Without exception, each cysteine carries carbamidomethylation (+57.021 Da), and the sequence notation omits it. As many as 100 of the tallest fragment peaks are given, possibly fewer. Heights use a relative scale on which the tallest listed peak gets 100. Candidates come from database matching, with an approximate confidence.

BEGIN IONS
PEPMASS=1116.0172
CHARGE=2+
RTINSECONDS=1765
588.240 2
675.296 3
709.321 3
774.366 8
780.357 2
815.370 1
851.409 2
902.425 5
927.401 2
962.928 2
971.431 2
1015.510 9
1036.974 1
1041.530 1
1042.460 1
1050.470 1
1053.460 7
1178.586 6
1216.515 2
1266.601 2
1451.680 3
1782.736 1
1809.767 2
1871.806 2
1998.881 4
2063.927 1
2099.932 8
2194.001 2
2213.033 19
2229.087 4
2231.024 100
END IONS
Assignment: KADDSASVQLYSDAACTSAGTL [0.99]
Molecular formula: C91H147N25O38S
Monoisotopic mass: 2230.0060 Da
Precursor mass error: +6.2 ppm
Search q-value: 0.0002
Protein match: Uncharacterized protein (AM587_10004340, A0A0W8CW84)
Taxon: Phytophthora nicotianae
Peptide ends: one end was not made by the enzyme
Order not shown by the fragments: K1-S7, S12-A14, C16-A19
Peaks accounted for:
675.296	b7
709.321	y7
774.366	b8
780.357	y8
902.425	b9
927.401	b18-NH3++
962.928	b19-NH3++
971.431	b19++
1015.510	b10
1050.470	b21++
1053.460	y11
1178.586	b11
1216.515	y12
1451.680	b14
1998.881	b20
2099.932	b21
2231.024	p

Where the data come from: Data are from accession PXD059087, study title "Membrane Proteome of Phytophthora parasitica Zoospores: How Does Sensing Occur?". The sample is from Phytophthora nicotianae. Conditions of this sample: material: zoospore flagella membrane fraction; time: zoospore stage; medium: V8 liquid medium, then 2% water agar for 7 days, zoospores released in water; extract: membrane-enriched (Mem-PER), SDS-PAGE gel band in-gel tryptic digest. Digestion protease: trypsin. Data acquired on timsTOF Pro.